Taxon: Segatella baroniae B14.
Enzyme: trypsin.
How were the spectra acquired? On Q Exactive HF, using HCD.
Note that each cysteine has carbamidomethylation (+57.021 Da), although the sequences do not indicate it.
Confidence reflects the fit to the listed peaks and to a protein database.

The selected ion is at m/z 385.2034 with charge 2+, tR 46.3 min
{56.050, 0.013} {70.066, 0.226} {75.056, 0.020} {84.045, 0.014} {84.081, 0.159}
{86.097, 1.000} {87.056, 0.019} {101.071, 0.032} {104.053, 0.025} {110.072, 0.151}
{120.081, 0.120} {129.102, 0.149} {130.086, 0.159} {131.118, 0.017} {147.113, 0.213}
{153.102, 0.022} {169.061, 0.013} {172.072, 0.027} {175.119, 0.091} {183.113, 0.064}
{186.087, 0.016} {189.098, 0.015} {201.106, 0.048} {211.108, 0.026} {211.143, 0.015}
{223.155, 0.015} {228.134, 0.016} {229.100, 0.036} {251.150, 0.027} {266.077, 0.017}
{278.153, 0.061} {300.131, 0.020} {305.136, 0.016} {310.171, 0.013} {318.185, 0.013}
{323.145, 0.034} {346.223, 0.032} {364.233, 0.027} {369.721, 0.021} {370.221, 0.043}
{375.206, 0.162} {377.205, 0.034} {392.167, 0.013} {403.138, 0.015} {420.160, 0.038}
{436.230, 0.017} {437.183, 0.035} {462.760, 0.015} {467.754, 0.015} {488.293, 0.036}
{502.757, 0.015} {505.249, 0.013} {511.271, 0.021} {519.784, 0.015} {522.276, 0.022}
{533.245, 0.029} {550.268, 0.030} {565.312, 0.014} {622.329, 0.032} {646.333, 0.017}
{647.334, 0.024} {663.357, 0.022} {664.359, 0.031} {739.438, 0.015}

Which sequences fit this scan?
* FGGYGLR	fairly confident

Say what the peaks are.
86.097: imm. L/I, 120.081: imm. F, 175.119: y1, 565.312: y5, 622.329: y6

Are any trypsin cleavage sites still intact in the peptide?
Zero.